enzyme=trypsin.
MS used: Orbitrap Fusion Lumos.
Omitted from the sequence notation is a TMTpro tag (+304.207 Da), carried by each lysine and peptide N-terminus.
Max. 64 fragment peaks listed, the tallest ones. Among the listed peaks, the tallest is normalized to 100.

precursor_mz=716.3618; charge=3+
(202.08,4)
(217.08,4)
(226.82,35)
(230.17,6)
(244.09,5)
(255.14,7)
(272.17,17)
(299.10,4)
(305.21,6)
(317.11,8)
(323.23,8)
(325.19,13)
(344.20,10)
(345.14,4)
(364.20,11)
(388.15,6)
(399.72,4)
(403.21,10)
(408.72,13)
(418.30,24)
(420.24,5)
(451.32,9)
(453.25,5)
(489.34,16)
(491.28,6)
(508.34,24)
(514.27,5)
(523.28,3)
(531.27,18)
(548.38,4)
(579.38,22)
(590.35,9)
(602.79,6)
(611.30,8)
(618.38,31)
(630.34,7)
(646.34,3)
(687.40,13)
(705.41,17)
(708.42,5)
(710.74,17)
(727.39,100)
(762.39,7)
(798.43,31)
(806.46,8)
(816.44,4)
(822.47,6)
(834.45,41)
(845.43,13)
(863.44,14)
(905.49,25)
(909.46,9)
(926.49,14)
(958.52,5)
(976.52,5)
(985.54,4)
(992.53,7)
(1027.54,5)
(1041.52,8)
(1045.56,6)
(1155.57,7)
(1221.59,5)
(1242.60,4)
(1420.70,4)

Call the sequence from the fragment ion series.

The precursor at m/z 716.3618 with charge 3+ has a neutral mass of 2146.064 Da.

The y ladder begins at 19.018 (water plus a proton) and is read from the C-terminus:
y2 272.17: +253.15 = a gap (could be P + R, in either order)
y3 403.21: +131.04 = M
y4 531.27: +128.06 = Q
y5 630.34: +99.07 = V
y6 727.39: +97.05 = P
y7 798.43: +71.04 = A
y8 926.49: +128.06 = Q
y9 1041.52: +115.03 = D
y10 1155.57: +114.05 = N
y11 1242.60: +87.03 = S
Last y ion to whole peptide (MH+): 904.47 = a stretch of undetermined residues

Beginning at a proton (1.007), read the b ions from the N-terminus:
b1 418.30: +417.29 = L/I with the terminal +304.21
b2 489.34: +71.04 = A
b3 618.38: +129.04 = E
b4 705.41: +87.03 = S
b5 834.45: +129.04 = E
b6 905.49: +71.04 = A
b7 992.53: +87.04 = S
b9 1221.59: +229.06 = a gap (could be D + N, in either order)
b11 1420.70: +199.11 = a gap (could be A + Q, in either order)

Result: LAESEASNDQAPVQM(253.15 Da), incomplete where a mass is shown. Read L as L or I.

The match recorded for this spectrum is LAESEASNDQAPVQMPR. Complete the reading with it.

PR weighs 253.154, for the gap of 253.15.
Whole peptide: calculated 2146.065 Da, measured 2146.064.

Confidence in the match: very high
Marked peaks:
y2 272.17
y3 403.21
y4 531.27
y5 630.34
y6 727.39
y6²⁺ 364.20
y7 798.43
y7²⁺ 399.72
y8 926.49
y9 1041.52
y10 1155.57
y11 1242.60
b1 418.30
b2 489.34
b3 618.38
b4 705.41
b5 834.45
b6 905.49
b7 992.53
b9 1221.59
b11 1420.70
y2-NH3 255.14
y8-NH3 909.46
b4-H2O 687.40
b5-H2O 816.44
a5 806.46
internal SN 202.08
internal ES 217.08
internal DQ 244.09
internal SND-H2O 299.10
internal SND 317.11
internal PVQ 325.19
internal ASND 388.15
tag ion 305.21